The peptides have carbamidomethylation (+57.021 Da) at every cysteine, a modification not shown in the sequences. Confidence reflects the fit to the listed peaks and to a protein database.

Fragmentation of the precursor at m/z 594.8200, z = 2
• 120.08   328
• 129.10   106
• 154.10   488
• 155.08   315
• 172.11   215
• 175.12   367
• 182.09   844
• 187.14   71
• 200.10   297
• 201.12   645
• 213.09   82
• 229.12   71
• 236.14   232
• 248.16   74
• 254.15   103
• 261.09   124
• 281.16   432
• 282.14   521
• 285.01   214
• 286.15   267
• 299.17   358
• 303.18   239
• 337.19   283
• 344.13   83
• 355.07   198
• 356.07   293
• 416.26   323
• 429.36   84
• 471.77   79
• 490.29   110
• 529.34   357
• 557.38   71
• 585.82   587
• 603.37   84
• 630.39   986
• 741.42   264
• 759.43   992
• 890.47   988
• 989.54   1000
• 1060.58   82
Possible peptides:
1) QAVMETLLQR (99%)
Monoisotopic mass: 1187.6332 Da; Precursor error: -6.6 ppm; Bond coverage: 9 of 9; Observed mass: 1187.625 Da; Residues the ladder does not order: none
Explained peaks: 989.54 -> y8; 759.43 -> y6; 890.47 -> y7; 630.39 -> y5; 182.09 -> b2-H2O; 585.82 -> precursor-H2O 2+; 282.14 -> b3-NH3; 281.16 -> b3-H2O; 175.12 -> y1; 299.17 -> b3; 529.34 -> y4; 416.26 -> y3; 200.10 -> b2; 286.15 -> y2-NH3; 741.42 -> y6-H2O; 303.18 -> y2; 172.11 -> a2; 261.09 -> int. ME; 1060.58 -> y9

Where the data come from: Derived from Homo sapiens. Fragmentation by HCD.